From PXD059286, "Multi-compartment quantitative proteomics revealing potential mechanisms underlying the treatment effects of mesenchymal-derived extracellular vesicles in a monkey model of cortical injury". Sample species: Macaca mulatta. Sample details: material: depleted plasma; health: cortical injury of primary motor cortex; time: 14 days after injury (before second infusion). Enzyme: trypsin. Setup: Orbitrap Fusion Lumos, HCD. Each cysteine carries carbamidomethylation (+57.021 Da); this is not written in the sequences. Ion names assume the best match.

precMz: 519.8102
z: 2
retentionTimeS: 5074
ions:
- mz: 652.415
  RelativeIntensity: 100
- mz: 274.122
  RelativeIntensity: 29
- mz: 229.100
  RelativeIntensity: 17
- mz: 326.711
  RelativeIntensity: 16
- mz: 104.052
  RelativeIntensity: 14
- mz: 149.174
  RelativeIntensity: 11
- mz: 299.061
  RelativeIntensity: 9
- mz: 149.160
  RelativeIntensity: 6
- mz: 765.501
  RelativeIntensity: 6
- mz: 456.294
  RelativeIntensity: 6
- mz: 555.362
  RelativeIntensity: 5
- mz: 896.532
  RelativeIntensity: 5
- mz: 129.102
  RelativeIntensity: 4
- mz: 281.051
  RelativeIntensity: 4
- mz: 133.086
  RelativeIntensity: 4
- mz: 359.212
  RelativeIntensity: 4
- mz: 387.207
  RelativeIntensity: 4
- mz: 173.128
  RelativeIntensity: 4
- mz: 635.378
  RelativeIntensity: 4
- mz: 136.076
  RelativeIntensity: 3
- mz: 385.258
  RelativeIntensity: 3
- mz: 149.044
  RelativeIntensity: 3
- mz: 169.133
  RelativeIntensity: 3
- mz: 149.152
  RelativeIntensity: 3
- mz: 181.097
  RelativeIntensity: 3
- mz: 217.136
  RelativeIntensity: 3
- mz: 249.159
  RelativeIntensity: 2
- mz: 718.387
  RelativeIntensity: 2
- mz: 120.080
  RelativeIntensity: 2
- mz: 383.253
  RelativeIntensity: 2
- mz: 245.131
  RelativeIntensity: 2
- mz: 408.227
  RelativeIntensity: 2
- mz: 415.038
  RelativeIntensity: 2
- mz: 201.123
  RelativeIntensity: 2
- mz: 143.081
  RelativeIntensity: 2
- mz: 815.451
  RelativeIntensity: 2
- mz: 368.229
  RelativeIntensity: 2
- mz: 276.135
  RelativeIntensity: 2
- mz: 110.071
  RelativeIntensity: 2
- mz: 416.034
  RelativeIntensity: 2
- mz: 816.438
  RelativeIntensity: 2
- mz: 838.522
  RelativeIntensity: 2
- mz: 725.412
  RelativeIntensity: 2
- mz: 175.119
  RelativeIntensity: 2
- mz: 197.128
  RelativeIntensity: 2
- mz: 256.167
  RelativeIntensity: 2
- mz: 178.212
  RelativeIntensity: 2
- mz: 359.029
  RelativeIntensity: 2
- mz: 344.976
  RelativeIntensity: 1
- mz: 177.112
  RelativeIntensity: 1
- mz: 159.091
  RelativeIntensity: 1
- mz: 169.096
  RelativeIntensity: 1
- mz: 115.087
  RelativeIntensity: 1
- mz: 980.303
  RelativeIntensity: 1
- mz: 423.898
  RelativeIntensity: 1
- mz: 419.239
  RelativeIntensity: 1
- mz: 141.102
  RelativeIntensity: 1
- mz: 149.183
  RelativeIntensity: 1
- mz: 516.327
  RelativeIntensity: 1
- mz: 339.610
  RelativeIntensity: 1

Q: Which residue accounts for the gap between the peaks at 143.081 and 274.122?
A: The gap comes to 131.041. The residue that fits is methionine (M), residue mass 131.040.

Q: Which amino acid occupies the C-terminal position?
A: Arginine, R.

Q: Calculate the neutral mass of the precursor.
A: It is 1037.606 Da, since (m/z − 1.00728) × 2 gives that value.

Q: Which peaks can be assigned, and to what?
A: y1 at 175.119, y3 at 385.258, y4 at 456.294, y5 at 555.362, y6 at 652.415, y6 2+ at 326.711, y7 at 765.501, y7 2+ at 383.253, y8 at 896.532, b2 at 143.081, b3 at 274.122, b4 at 387.207, y3-NH3 at 368.229, a2 at 115.087, a4 at 359.212, internal AP-CO at 141.102, internal AP at 169.096, internal PV-CO at 169.133, internal PV at 197.128, internal ML-CO at 217.136, internal ML at 245.131, imm(M) at 104.052

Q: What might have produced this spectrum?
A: AAMLPVAPLR [0.99]

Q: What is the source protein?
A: Complement C1s subcomponent (C1S, H9FZ52), residues 584 to 593.

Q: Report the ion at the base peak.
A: m/z 652.415 corresponds to y6, i.e. the last 6 residues (PVAPLR), charge 1+.

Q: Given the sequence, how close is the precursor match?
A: Error +0.3 ppm vs. calculated m/z 519.8101.

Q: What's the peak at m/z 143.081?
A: The peak at m/z 143.081 is assigned to b2, which represents the first 2 residues (AA), charge 1+.